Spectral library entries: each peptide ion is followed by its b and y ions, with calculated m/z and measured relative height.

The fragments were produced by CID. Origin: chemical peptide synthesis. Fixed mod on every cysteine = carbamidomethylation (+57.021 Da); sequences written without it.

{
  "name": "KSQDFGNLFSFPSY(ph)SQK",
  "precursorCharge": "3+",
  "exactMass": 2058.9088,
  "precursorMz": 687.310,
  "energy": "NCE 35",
  "peak_list": [[216.134,2,"b_2"],[275.171,1,"y_2"],[303.648,2,"b_5(2+)"],[362.203,3,"y_3"],[389.180,2,"b_7(2+)"],[395.163,45,"y_6(2+)"],[445.722,4,"b_8(2+)"],[459.220,5,"b_4"],[468.697,28,"y_7(2+)"],[512.213,12,"y_8(2+)"],[519.256,9,"b_9(2+)"],[562.772,11,"b_10(2+)"],[585.747,15,"y_9(2+)"],[605.233,5,"y_4"],[606.288,4,"b_5"],[636.306,42,"b_11(2+)"],[642.289,10,"y_10(2+)"],[663.310,9,"b_6"],[692.265,3,"y_5"],[699.310,6,"y_11(2+)"],[727.821,4,"y_12(2+)"],[728.349,4,"b_13(2+)"],[777.353,5,"b_7"],[789.318,100,"y_6"],[801.355,3,"y_13(2+)"],[849.864,3,"b_14(2+)"],[858.869,5,"y_14(2+)"],[890.437,28,"b_8"],[893.380,3,"b_15(2+)"],[922.898,5,"y_15(2+)"],[936.386,11,"y_7"],[957.409,7,"b_16(2+)"],[966.414,2,"y_16(2+)"],[1023.418,15,"y_8"],[1037.505,10,"b_9"],[1124.537,11,"b_10"],[1170.487,4,"y_9"],[1271.605,13,"b_11"]]
}

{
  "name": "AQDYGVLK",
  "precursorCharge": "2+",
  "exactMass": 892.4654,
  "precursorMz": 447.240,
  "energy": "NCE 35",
  "peak_list": [[147.113,3,"y_1"],[200.103,27,"b_2"],[260.197,6,"y_2"],[315.130,8,"b_3"],[359.265,2,"y_3"],[411.721,16,"y_7(2+)"],[416.287,6,"y_4"],[478.193,1,"b_4"],[579.350,14,"y_5"],[634.283,4,"b_6"],[694.377,100,"y_6"],[747.367,4,"b_7"]]
}

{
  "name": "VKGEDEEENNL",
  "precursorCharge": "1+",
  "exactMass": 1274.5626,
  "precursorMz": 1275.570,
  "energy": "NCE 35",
  "peak_list": [[360.188,1,"y_3"],[489.230,5,"y_4"],[529.262,9,"b_5"],[658.304,18,"b_6"],[747.316,5,"y_6"],[787.347,40,"b_7"],[862.342,7,"y_7"],[916.389,49,"b_8"],[991.385,2,"y_8"],[1030.432,71,"b_9"],[1048.406,26,"y_9"],[1144.475,100,"b_10"],[1176.501,15,"y_10"]]
}

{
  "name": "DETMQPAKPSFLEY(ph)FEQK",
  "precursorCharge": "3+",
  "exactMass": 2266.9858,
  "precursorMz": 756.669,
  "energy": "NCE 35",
  "peak_list": [[245.077,2,"b_2"],[346.124,6,"b_3"],[451.208,1,"b_8(2+)"],[462.181,1,"y_6(2+)"],[477.165,4,"b_4"],[499.734,1,"b_9(2+)"],[518.723,5,"y_7(2+)"],[551.282,4,"y_4"],[592.257,4,"y_8(2+)"],[605.224,14,"b_5"],[616.784,3,"b_11(2+)"],[635.773,2,"y_9(2+)"],[673.326,5,"b_12(2+)"],[684.300,20,"y_10(2+)"],[702.276,5,"b_6"],[737.848,11,"b_13(2+)"],[748.347,10,"y_11(2+)"],[773.313,2,"b_7"],[783.866,6,"y_12(2+)"],[794.312,9,"y_5"],[832.392,100,"y_13(2+)"],[859.363,4,"b_14(2+)"],[896.421,4,"y_14(2+)"],[901.408,5,"b_8"],[923.355,10,"y_6"],[961.942,14,"y_15(2+)"],[997.418,3,"b_16(2+)"],[998.461,2,"b_9"],[1012.465,15,"y_16(2+)"],[1036.439,5,"y_7"],[1061.447,5,"b_17(2+)"],[1076.987,1,"y_17(2+)"],[1085.493,2,"b_10"],[1232.562,2,"b_11"],[1367.592,2,"y_10"]]
}

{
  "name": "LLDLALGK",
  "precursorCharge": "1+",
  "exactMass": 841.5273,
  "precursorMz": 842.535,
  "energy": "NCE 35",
  "peak_list": [[317.218,23,"y_3"],[342.202,16,"b_3"],[388.255,50,"y_4"],[455.286,15,"b_4"],[526.324,100,"b_5"],[616.366,44,"y_6"],[639.408,46,"b_6"],[696.429,24,"b_7"],[729.451,14,"y_7"]]
}

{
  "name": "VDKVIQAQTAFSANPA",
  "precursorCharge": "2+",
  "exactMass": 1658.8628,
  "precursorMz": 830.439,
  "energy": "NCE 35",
  "peak_list": [[301.151,45,"y_3"],[343.198,2,"b_3"],[372.188,8,"y_4"],[442.266,5,"b_4"],[459.220,9,"y_5"],[527.798,2,"b_10(2+)"],[555.350,17,"b_5"],[601.332,2,"b_11(2+)"],[606.288,21,"y_6"],[644.848,1,"b_12(2+)"],[677.325,11,"y_7"],[680.367,8,"b_13(2+)"],[683.409,18,"b_6"],[723.391,3,"y_14(2+)"],[737.388,3,"b_14(2+)"],[754.446,19,"b_7"],[778.373,19,"y_8"],[780.904,2,"y_15(2+)"],[785.915,3,"b_15(2+)"],[882.504,23,"b_8"],[906.432,11,"y_9"],[977.469,15,"y_10"],[983.552,10,"b_9"],[1054.589,34,"b_10"],[1105.527,19,"y_11"],[1201.658,37,"b_11"],[1218.611,4,"y_12"],[1288.690,16,"b_12"],[1317.680,1,"y_13"],[1359.727,100,"b_13"]]
}

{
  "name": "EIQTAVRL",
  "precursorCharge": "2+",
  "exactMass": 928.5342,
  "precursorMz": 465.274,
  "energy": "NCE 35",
  "peak_list": [[229.658,5,"y_4(2+)"],[243.134,24,"b_2"],[280.182,5,"y_5(2+)"],[288.203,100,"y_2"],[344.211,14,"y_6(2+)"],[371.193,10,"b_3"],[387.271,86,"y_3"],[399.727,30,"b_7(2+)"],[400.753,11,"y_7(2+)"],[458.309,26,"y_4"],[543.277,14,"b_5"],[559.356,46,"y_5"],[642.346,11,"b_6"],[687.415,21,"y_6"],[798.447,8,"b_7"]]
}

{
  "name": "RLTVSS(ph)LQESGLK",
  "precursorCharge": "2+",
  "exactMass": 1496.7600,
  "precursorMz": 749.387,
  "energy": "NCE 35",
  "peak_list": [[260.197,6,"y_2"],[270.192,20,"b_2"],[317.218,21,"y_3"],[331.179,6,"y_6(2+)"],[362.673,12,"b_6(2+)"],[371.240,25,"b_3"],[387.721,6,"y_7(2+)"],[404.250,100,"y_4"],[419.215,6,"b_7(2+)"],[470.309,49,"b_4"],[471.221,11,"y_8(2+)"],[483.244,2,"b_8(2+)"],[514.737,29,"y_9(2+)"],[533.293,50,"y_5"],[547.766,8,"b_9(2+)"],[557.341,35,"b_5"],[564.271,3,"y_10(2+)"],[591.282,8,"b_10(2+)"],[619.792,3,"b_11(2+)"],[661.352,37,"y_6"],[671.337,19,"y_12(2+)"],[676.334,29,"b_12(2+)"],[724.339,2,"b_6"],[774.436,76,"y_7"],[837.423,6,"b_7"],[941.434,16,"y_8"],[965.482,24,"b_8"],[1028.466,15,"y_9"],[1094.524,43,"b_9"],[1127.534,11,"y_10"],[1181.556,7,"b_10"],[1228.582,23,"y_11"],[1238.578,17,"b_11"],[1341.666,2,"y_12"],[1351.662,37,"b_12"]]
}

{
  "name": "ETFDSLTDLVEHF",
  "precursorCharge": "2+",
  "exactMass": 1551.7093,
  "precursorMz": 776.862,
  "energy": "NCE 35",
  "peak_list": [[303.145,8,"y_2"],[430.711,3,"y_7(2+)"],[432.188,14,"y_3"],[487.253,6,"y_8(2+)"],[493.193,5,"b_4"],[530.769,6,"y_9(2+)"],[531.256,53,"y_4"],[580.225,8,"b_5"],[588.283,8,"y_10(2+)"],[644.340,25,"y_5"],[661.817,22,"y_11(2+)"],[693.309,18,"b_6"],[694.322,29,"b_12(2+)"],[712.341,14,"y_12(2+)"],[759.367,100,"y_6"],[794.357,4,"b_7"],[860.415,87,"y_7"],[909.384,13,"b_8"],[973.499,38,"y_8"],[1022.468,18,"b_9"],[1060.531,29,"y_9"],[1121.536,11,"b_10"],[1175.558,20,"y_10"],[1250.579,4,"b_11"],[1322.626,14,"y_11"],[1423.674,3,"y_12"]]
}

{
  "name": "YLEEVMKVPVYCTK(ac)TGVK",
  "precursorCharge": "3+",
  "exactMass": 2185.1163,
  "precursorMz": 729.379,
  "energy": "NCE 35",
  "peak_list": [[246.181,1,"y_2"],[277.155,8,"b_2"],[303.203,2,"y_3"],[404.250,3,"y_4"],[406.197,4,"b_3"],[418.221,3,"y_7(2+)"],[447.225,1,"b_7(2+)"],[496.760,2,"b_8(2+)"],[499.752,12,"y_8(2+)"],[535.240,6,"b_4"],[545.286,6,"b_9(2+)"],[574.356,4,"y_5"],[594.820,7,"b_10(2+)"],[597.813,53,"y_10(2+)"],[634.308,12,"b_5"],[647.347,9,"y_11(2+)"],[675.404,14,"y_6"],[676.352,12,"b_11(2+)"],[711.395,35,"y_12(2+)"],[756.367,3,"b_12(2+)"],[765.349,6,"b_6"],[776.915,49,"y_13(2+)"],[806.891,2,"b_13(2+)"],[826.449,27,"y_14(2+)"],[835.434,15,"y_7"],[890.970,34,"y_15(2+)"],[891.944,5,"b_14(2+)"],[893.444,4,"b_7"],[942.468,4,"b_15(2+)"],[955.492,100,"y_16(2+)"],[970.978,5,"b_16(2+)"],[992.512,22,"b_8"],[998.498,16,"y_8"],[1012.034,5,"y_17(2+)"],[1020.513,15,"b_17(2+)"],[1089.565,1,"b_9"],[1097.566,2,"y_9"],[1188.633,10,"b_10"],[1194.619,9,"y_10"],[1293.687,1,"y_11"],[1351.697,2,"b_11"]]
}

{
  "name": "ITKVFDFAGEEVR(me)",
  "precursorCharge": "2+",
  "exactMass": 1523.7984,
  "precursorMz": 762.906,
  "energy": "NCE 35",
  "peak_list": [[288.203,8,"y_2"],[343.234,9,"b_3"],[417.246,5,"y_3"],[442.302,34,"b_4"],[490.266,4,"b_9(2+)"],[546.288,4,"y_4"],[589.371,9,"b_5"],[591.793,2,"y_10(2+)"],[603.310,27,"y_5"],[619.309,1,"b_11(2+)"],[655.841,61,"y_11(2+)"],[674.347,22,"y_6"],[704.398,35,"b_6"],[706.364,22,"y_12(2+)"],[821.415,61,"y_7"],[851.466,8,"b_7"],[922.503,13,"b_8"],[936.442,34,"y_8"],[979.525,3,"b_9"],[1083.510,100,"y_9"],[1108.567,4,"b_10"],[1182.579,43,"y_10"],[1237.610,9,"b_11"],[1310.674,4,"y_11"],[1336.678,7,"b_12"]]
}

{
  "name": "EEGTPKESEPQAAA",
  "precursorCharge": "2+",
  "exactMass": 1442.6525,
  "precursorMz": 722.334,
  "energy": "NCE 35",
  "peak_list": [[386.180,1,"b_7(2+)"],[417.162,8,"b_4"],[457.241,30,"y_5"],[514.214,5,"b_5"],[586.283,4,"y_6"],[593.291,3,"y_12(2+)"],[606.773,5,"b_11(2+)"],[642.309,42,"b_6"],[657.812,3,"y_13(2+)"],[673.315,3,"y_7"],[677.810,100,"b_13(2+)"],[771.352,2,"b_7"],[802.358,2,"y_8"],[858.384,4,"b_8"],[987.427,37,"b_9"],[1027.505,23,"y_10"],[1185.575,2,"y_12"],[1212.538,3,"b_11"]]
}

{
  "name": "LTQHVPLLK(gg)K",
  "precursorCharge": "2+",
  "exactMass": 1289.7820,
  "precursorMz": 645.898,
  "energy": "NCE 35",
  "peak_list": [[215.139,1,"b_2"],[338.692,3,"b_6(2+)"],[356.739,1,"y_5(2+)"],[389.251,9,"y_2"],[451.777,4,"b_8(2+)"],[474.803,8,"y_7(2+)"],[480.257,10,"b_4"],[502.335,5,"y_3"],[538.832,6,"y_8(2+)"],[572.846,10,"b_9(2+)"],[579.325,55,"b_5"],[589.356,19,"y_9(2+)"],[615.419,6,"y_4"],[676.378,1,"b_6"],[712.472,100,"y_5"],[789.462,3,"b_7"],[811.540,16,"y_6"],[902.546,6,"b_8"],[948.599,14,"y_7"],[1076.657,1,"y_8"],[1144.684,6,"b_9"]]
}

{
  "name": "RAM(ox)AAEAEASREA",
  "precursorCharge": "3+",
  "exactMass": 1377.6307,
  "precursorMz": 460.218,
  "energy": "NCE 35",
  "peak_list": [[219.098,5,"y_2"],[228.146,2,"b_2"],[259.131,8,"b_5(2+)"],[267.138,5,"y_5(2+)"],[323.652,10,"b_6(2+)"],[331.659,5,"y_6(2+)"],[359.171,38,"b_7(2+)"],[367.177,21,"y_7(2+)"],[375.181,15,"b_3"],[423.692,90,"b_8(2+)"],[431.699,6,"y_8(2+)"],[446.218,14,"b_4"],[502.736,33,"y_10(2+)"],[517.255,11,"b_5"],[533.268,49,"y_5"],[580.777,48,"b_11(2+)"],[611.772,2,"y_12(2+)"],[645.299,100,"b_12(2+)"],[646.298,45,"b_6"],[662.310,16,"y_6"],[717.335,12,"b_7"],[733.348,5,"y_7"],[846.377,6,"b_8"],[862.390,2,"y_8"]]
}